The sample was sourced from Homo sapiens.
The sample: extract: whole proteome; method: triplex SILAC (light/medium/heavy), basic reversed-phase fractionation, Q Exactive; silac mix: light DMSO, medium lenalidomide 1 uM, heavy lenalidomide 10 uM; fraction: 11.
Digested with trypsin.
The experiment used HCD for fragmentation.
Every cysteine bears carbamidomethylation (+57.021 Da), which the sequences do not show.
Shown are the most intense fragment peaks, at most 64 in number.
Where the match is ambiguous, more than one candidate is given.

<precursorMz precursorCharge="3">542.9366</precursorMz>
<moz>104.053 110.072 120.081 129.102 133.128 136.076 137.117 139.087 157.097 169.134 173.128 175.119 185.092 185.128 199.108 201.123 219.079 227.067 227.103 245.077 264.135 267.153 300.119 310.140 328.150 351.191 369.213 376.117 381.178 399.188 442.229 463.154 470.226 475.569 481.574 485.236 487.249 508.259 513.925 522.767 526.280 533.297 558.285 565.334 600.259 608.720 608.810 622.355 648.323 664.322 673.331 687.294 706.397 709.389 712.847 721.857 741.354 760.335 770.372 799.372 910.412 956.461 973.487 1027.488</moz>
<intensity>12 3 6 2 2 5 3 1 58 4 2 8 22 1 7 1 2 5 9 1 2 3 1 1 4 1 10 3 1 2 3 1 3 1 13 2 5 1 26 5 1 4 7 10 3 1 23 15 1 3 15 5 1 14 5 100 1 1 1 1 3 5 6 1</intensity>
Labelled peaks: y_1 = 175.119; y_4 = 533.297; y_4++ = 267.153; y_5 = 648.323; y_8 = 973.487; y_8++ = 487.249; y_9++ = 522.767; y_10++ = 558.285; y_11++ = 608.810; y_12++ = 673.331; y_13++ = 721.857; y_13+++ = 481.574; y_14+++ = 513.925; b_2 = 185.092; y_6-NH3 = 760.335; y_8-NH3 = 956.461; y_12-H2O++ = 664.322; y_13-H2O++ = 712.847; b_3-H2O = 264.135; a_2 = 157.097; internal-PE-CO = 199.108; internal-ED-H2O = 227.067; internal-PE = 227.103; internal-ED = 245.077; internal-PET-H2O = 310.140; internal-PET = 328.150; internal-EDM = 376.117; internal-PETA = 399.188; internal-PETAA = 470.226; immonium M = 104.053
Possible peptides:
  SPPETAAPVEDMARR: 99%
Modified residues: none; Molecular formula: C67H111N21O24S; Error: +3.0 ppm; Bond coverage: 10 of 14; Order not shown by the fragments: P8-E10, M12-R14